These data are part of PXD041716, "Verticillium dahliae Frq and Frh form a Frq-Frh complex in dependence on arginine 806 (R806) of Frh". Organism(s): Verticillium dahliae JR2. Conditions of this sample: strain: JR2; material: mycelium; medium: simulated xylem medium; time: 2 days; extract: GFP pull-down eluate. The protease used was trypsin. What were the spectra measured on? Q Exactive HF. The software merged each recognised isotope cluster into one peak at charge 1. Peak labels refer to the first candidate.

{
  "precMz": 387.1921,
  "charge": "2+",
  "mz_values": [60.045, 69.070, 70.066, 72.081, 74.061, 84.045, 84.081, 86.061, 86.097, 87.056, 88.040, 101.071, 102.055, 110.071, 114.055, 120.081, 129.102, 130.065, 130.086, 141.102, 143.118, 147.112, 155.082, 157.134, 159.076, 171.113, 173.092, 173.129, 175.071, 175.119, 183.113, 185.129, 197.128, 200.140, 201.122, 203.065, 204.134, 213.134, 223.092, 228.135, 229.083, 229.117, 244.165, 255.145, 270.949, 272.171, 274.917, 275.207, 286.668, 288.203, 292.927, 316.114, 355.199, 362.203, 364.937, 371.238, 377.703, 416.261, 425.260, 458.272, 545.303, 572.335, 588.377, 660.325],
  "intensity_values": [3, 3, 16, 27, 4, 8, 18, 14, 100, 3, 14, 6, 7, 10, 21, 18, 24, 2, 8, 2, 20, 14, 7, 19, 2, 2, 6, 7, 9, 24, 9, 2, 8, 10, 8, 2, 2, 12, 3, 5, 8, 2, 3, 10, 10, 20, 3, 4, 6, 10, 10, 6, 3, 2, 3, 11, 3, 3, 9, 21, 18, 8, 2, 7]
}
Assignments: 175.119 (y1 +R), 272.171 (y2 +P), 371.238 (y3 +V), 458.272 (y4 +S), 545.303 (y5 +S), 660.325 (y6 +D), 114.055 (b1 +(ac)-A), 229.083 (b2 +D), 316.114 (b3 +S), 255.145 (y2-NH3), 86.061 (a1), 60.045 (S immonium), 70.066 (P immonium), 72.081 (V immonium), 88.040 (D immonium)
Likeliest peptide: (ac)-ADSSVPR, near certain
Modified residues: acetylation on the N-terminus
Elemental formula: C31H52N10O13
Precursor mass error: -2.4 ppm
Share of listed intensity explained: 33%
Protein match: E3 ubiquitin ligase complex SCF subunit (BJF96_g1780, A0A2J8FKD4)
Precursor neutral mass: 772.370 Da
Order taken from the database: none